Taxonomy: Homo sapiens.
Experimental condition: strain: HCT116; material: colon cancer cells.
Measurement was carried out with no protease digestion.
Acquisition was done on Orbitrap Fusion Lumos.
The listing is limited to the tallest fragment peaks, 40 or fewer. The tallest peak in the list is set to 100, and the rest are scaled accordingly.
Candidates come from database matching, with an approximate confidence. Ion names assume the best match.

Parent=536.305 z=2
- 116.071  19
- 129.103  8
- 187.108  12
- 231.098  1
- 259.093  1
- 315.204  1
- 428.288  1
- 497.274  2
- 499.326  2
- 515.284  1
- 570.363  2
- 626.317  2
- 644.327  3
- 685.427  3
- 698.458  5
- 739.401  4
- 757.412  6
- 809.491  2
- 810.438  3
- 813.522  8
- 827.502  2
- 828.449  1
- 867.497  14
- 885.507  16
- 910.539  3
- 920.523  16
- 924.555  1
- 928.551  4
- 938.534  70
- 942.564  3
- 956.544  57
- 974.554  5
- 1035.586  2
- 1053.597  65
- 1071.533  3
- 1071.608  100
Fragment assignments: 116.07 (y1) | 187.11 (y2) | 231.10 (a2) | 259.09 (b2) | 315.20 (y3) | 428.29 (y4) | 497.27 (b4-H2O) | 499.33 (internal KKEL) | 515.28 (b4) | 626.32 (b5-H2O) | 644.33 (b5) | 685.43 (y6) | 739.40 (b6-H2O) | 757.41 (b6) | 813.52 (y7) | 867.50 (b7-H2O) | 885.51 (b7) | 924.56 (y8-H2O) | 928.55 (a8) | 938.53 (b8-H2O) | 942.56 (y8) | 956.54 (b8) | 1071.61 (p)
Top hit: EEKKELKAP
Probability: 0.99
Mods: none | Matched intensity: 74% | Bond coverage: 8 of 8 | Source protein: Transcription factor E2-alpha (TCF3, P15923) | Species: Homo sapiens | Neutral mass: 1070.595 Da | Order not fixed by the main ion series: none